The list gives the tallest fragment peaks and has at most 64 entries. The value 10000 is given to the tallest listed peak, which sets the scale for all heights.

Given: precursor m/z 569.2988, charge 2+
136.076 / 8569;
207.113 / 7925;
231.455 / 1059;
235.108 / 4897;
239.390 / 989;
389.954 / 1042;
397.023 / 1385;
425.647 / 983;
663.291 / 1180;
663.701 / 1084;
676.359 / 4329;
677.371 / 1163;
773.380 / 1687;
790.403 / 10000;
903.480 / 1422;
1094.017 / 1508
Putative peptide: YAINSGTGQVK - 85%
Elemental formula: C49H80N14O17
Precursor error: +0.4 ppm
Matched intensity: 79%
Bonds covered: 3 of 10
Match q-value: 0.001
Precursor neutral mass: 1136.583 Da
Order not fixed by the main ion series: Y1-A2, S5-K11
Fragment ions:
136.076 / 8569 [Imm-Y];
207.113 / 7925 [a2];
231.455 / 1059 [?];
235.108 / 4897 [b2];
239.390 / 989 [?];
389.954 / 1042 [?];
397.023 / 1385 [?];
425.647 / 983 [?];
663.291 / 1180 [?];
663.701 / 1084 [?];
676.359 / 4329 [y7];
677.371 / 1163 [?];
773.380 / 1687 [y8-NH3];
790.403 / 10000 [y8];
903.480 / 1422 [y9];
1094.017 / 1508 [?]

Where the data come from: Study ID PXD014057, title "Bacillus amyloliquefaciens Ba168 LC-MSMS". Organism(s): Bacillus amyloliquefaciens. The peptides come from proteins digested with trypsin. MS/MS acquired on Q Exactive.